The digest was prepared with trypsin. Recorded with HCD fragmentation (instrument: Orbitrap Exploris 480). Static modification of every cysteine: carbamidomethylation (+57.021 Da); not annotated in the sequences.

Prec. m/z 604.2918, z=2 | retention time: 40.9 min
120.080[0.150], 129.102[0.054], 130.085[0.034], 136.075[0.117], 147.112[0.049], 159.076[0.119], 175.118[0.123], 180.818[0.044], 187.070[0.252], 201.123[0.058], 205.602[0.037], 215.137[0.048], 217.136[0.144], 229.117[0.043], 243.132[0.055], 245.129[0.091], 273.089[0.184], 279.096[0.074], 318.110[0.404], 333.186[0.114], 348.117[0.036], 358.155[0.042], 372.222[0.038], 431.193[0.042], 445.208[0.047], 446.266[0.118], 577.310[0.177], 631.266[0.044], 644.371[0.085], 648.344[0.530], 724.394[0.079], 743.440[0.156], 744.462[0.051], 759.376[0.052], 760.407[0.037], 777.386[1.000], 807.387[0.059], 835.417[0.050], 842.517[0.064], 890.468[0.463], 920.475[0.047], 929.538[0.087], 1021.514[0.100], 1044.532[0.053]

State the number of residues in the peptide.
Its length is 11 residues.

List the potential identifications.
DAMIEAMIASR (99%)

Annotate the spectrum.
175.118 [y1], 333.186 [y3], 446.266 [y4], 577.310 [y5], 648.344 [y6], 777.386 [y7], 890.468 [y8], 1021.514 [y9], 187.070 [b2], 318.110 [b3], 431.193 [b4], 631.266 [b6], 759.376 [y7-H2O], 159.076 [a2], 215.137 [internal IE-CO], 217.136 [internal MI-CO], 243.132 [internal IE], 245.129 [internal MI], 445.208 [internal AMIE]

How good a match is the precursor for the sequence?
Calculated m/z: 604.2941; error: -3.8 ppm.